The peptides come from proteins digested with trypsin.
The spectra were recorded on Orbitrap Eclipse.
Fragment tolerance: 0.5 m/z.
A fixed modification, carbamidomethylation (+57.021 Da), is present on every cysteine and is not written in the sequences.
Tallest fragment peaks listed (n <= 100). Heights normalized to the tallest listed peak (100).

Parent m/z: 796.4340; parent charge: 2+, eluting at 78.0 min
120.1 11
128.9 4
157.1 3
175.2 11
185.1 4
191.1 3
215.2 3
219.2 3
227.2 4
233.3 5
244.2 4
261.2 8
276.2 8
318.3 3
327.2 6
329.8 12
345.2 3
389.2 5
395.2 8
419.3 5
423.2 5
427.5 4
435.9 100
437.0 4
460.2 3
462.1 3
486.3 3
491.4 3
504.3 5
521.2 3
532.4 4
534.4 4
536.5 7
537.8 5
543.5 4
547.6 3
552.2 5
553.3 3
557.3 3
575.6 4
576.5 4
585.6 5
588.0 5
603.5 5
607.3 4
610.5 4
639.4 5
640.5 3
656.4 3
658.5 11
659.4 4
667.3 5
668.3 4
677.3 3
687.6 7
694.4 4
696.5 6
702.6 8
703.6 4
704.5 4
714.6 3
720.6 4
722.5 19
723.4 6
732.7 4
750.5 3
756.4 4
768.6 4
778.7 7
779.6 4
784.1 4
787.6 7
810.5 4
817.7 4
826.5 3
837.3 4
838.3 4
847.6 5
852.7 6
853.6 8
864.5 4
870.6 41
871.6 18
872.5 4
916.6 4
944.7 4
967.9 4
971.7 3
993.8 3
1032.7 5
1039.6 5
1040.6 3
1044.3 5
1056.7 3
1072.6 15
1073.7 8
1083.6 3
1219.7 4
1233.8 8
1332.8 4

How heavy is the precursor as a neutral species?
From (m/z − 1.00728) × 2 we get 1590.853 Da.

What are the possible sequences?
FAGFLADPDILTRR (confidence 99%)

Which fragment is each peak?
175.2 -> y1 +R; 658.5 -> y5; 870.6 -> y7 +PD; 435.9 -> y7²⁺; 1056.7 -> y9 +AD; 219.2 -> b2 +FA; 276.2 -> b3 +G; 423.2 -> b4 +F; 536.5 -> b5 +L; 607.3 -> b6 +A; 722.5 -> b7 +D; 853.6 -> y7-NH3; 704.5 -> b7-H2O; 916.6 -> b9-H2O; 191.1 -> a2; 395.2 -> a4; 694.4 -> a7; 659.4 -> y5 iso1; 723.4 -> b7 iso1; 871.6 -> y7 iso1

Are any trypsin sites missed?
Missed sites: 1, after R13.